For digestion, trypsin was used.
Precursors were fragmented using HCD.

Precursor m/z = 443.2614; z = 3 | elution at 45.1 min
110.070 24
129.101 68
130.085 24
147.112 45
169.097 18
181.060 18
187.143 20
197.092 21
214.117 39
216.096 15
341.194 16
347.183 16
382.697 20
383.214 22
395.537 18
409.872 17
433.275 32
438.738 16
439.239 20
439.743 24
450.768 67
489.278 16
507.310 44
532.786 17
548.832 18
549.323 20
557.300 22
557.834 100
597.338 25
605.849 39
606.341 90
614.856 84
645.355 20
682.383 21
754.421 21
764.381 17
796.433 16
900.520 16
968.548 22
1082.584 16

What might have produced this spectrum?
VNTLVRPN[Deamidated]GTKK (very strong)

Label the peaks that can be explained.
129.101,y1-H2O
130.085,y1-NH3
147.112,y1
197.092,b2-NH3
214.117,b2
216.096,NT internal
433.275,y4
439.743,b8-NH3++
450.768,y8++
507.310,y9++
548.832,y10-H2O++
549.323,y10-NH3++
557.834,y10++
605.849,y11-H2O++
606.341,y11-NH3++
614.856,y11++
645.355,y6
900.520,y8

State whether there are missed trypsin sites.
Count: 1. Location: after K11.

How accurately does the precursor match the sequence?
The expected m/z is 443.2613, making the error +0.3 ppm.